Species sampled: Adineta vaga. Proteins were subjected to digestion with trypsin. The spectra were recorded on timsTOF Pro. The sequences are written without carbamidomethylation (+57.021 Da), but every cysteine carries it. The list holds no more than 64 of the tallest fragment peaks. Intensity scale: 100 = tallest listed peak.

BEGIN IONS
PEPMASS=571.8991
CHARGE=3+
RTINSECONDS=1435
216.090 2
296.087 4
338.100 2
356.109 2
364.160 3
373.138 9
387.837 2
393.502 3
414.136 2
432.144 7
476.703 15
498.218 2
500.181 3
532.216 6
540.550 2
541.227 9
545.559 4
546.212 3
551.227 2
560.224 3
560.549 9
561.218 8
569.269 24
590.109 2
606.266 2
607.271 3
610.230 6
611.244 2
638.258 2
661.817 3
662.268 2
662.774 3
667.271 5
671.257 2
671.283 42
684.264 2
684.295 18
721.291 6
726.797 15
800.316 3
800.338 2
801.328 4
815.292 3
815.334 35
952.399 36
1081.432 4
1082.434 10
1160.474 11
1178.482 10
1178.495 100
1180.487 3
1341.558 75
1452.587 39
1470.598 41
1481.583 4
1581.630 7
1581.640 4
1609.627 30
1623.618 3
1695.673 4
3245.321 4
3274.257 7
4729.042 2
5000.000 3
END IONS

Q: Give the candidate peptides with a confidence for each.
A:
* NEEYPEHMDGSYSR (0.99)

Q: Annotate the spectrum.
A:
356.11: b3-NH3
373.14: b3
476.70: y8^2+
532.22: y9-H2O^2+
541.23: y9^2+
569.27: y5
610.23: int PEHMD
662.77: y11-NH3^2+
667.27: y6-NH3
671.28: y11^2+
684.30: y6
726.80: y12-H2O^2+
815.33: y7
952.40: y8
1081.43: y9
1160.47: y10-H2O
1178.50: y10
1341.56: y11
1452.59: y12-H2O
1470.60: y12
1581.63: y13-H2O